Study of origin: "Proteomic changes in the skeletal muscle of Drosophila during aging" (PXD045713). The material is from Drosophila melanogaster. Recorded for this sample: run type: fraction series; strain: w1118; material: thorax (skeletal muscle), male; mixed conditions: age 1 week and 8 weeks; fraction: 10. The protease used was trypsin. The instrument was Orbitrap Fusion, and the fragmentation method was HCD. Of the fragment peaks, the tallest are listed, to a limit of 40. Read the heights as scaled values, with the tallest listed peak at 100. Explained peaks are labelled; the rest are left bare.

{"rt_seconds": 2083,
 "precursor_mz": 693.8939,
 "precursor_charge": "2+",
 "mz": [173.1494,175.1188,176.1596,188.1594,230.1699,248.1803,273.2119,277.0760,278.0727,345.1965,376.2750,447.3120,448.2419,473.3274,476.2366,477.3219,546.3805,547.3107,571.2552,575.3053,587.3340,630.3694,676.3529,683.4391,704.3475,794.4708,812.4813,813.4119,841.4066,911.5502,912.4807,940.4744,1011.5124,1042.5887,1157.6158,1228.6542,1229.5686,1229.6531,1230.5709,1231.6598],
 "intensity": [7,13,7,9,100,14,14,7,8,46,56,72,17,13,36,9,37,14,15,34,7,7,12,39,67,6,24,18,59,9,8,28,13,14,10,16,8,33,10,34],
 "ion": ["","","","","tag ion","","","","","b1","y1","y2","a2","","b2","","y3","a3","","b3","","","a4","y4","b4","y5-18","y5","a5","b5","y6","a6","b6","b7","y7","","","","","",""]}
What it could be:
* (tmt)-DMVEHVAK(tmt) - 0.99
Precursor error: -0.7 ppm | Bond coverage: 7 of 7 | Protein: LD38689p (TTLL12, Q7JVG6) | Species: Drosophila melanogaster | Measured neutral mass: 1385.773 Da | Residues the ladder does not order: none